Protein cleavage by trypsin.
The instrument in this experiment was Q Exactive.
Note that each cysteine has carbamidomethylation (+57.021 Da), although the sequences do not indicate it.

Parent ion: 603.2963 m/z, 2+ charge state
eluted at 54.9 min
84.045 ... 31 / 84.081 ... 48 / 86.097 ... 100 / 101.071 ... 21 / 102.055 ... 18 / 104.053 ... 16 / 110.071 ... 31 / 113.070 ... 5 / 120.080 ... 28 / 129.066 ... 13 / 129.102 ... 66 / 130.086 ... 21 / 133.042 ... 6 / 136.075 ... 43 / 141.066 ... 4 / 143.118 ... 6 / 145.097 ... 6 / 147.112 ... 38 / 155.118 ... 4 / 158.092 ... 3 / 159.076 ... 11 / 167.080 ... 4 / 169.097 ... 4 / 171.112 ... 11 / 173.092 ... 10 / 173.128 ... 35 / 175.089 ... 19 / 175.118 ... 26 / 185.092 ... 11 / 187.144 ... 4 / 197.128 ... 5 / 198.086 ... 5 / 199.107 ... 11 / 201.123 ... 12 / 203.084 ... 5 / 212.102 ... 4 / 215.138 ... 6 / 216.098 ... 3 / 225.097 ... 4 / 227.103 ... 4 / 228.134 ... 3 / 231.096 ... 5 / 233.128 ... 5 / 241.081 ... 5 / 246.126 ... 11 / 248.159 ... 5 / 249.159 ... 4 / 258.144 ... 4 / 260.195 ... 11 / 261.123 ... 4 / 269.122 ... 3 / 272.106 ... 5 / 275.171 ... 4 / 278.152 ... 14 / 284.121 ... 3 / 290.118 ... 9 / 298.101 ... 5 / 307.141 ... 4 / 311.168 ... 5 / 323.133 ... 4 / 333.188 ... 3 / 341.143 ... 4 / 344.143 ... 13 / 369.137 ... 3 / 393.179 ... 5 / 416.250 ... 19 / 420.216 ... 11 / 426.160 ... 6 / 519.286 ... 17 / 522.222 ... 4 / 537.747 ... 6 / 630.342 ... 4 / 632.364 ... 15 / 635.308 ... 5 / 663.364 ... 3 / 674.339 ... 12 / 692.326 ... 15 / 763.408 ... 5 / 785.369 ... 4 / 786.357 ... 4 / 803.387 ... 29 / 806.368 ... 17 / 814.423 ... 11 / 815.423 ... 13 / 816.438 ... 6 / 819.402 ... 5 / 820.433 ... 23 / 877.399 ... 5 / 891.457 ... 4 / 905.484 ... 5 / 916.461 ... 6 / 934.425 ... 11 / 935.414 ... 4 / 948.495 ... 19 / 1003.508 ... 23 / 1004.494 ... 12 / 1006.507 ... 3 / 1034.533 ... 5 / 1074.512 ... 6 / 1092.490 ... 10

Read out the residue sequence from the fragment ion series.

Precursor m/z = 603.2963, charge = 2+, neutral mass = 1204.578 Da.

y fragments, read from the C-terminus, starting with one water and one proton (19.018):
y1 147.112: +128.094 = K
y2 278.152: +131.040 = M
y3 393.179: +115.027 = D
y4 522.222: +129.043 = E
y5 635.308: +113.086 = L/I
y6 692.326: +57.018 = G
y7 806.368: +114.042 = N
y8 877.399: +71.031 = A
y9 934.425: +57.026 = G
y11 1092.490: +158.065 = perhaps A + S, or G + T (order unknown)
Step from the last y ion to MH+: 113.10 = L/I

From these steps alone: L<gap 158.065>GANGLEDMK. Mass does not tell L from I, so L stands for either.

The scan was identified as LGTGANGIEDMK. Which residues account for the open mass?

158.065: GT, 158.069 by calculation
Peptide mass: 1204.576 Da (calculated).

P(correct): 99%
Peak assignments: 86.097 = imm. L/I, 129.102 = y1-H2O, 84.081 = imm. K-NH3, 147.112 = y1, 84.045 = imm. E-H2O, 130.086 = y1-NH3, 102.055 = imm. E, 806.368 = y7, 104.053 = imm. M, 692.326 = y6, 278.152 = y2, 934.425 = y9, 171.112 = b2, 1092.490 = y11, 537.747 = y11-H2O^2, 143.118 = a2, 877.399 = y8, 393.179 = y3, 635.308 = y5, 311.168 = b4-H2O, 198.086 = internal GTG-H2O, 522.222 = y4, 261.123 = y2-NH3, 216.098 = internal GTG